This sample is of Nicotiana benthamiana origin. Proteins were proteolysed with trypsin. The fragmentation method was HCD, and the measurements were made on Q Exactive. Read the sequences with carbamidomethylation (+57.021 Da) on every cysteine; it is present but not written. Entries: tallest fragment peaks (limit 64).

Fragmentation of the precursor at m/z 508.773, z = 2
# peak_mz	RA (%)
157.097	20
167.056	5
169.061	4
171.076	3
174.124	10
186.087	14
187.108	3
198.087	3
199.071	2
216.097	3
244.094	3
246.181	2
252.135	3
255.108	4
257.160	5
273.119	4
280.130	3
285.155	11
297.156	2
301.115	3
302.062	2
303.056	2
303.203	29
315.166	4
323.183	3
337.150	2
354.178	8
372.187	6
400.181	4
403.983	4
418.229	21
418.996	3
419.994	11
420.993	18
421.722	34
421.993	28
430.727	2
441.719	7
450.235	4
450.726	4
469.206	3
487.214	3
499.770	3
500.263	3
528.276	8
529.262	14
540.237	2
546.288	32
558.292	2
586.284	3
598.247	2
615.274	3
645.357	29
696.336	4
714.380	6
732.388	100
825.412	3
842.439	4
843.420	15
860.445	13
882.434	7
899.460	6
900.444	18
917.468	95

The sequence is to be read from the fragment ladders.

The neutral mass is 1015.531 Da for the 2+ precursor at m/z 508.773.

y series, reading in from the C-terminus, initial value water plus a proton (19.018):
y2 246.181: +227.163 = a gap consistent with K + V
y3 303.203: +57.022 = G
y4 418.229: +115.026 = D
y5 546.288: +128.059 = Q
y6 645.357: +99.069 = V
y7 732.388: +87.031 = S
y8 860.445: +128.057 = Q
y9 917.468: +57.023 = G
Remainder from the last y ion to MH+: 99.07 = V

The b series is read from the N-terminus and starts from a proton (1.007):
b? 157.097: +156.090 = a gap consistent with R, or G + V
b? 285.155: +128.058 = Q
b? 372.187: +87.032 = S

What the steps support is VGQSVQDG[227.163]; they leave the rest open.

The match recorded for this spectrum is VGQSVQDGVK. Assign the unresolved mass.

227.163 = VK (calculated 227.163)
Peptide mass: 1015.530 Da (calculated).

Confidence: 99%
Peak assignments:
* 246.181 = y2
* 303.203 = y3
* 418.229 = y4
* 546.288 = y5
* 645.357 = y6
* 323.183 = y6^2
* 732.388 = y7
* 860.445 = y8
* 430.727 = y8^2
* 917.468 = y9
* 157.097 = b2
* 285.155 = b3
* 372.187 = b4
* 528.276 = y5-H2O
* 529.262 = y5-NH3
* 714.380 = y7-H2O
* 842.439 = y8-H2O
* 843.420 = y8-NH3
* 421.722 = y8-H2O^2
* 899.460 = y9-H2O
* 900.444 = y9-NH3
* 450.235 = y9-H2O^2
* 450.726 = y9-NH3^2
* 354.178 = b4-H2O
* 696.336 = b7-H2O
* 257.160 = a3
* 499.770 = parent-H2O^2
* 500.263 = parent-NH3^2
* 186.087 = int GQ
* 187.108 = int SV
* 198.087 = int QS-H2O
* 216.097 = int QS
* 244.094 = int QD
* 255.108 = int GQS-H2O
* 273.119 = int GQS
* 297.156 = int QSV-H2O
* 301.115 = int QDG
* 315.166 = int QSV
* 400.181 = int VQDG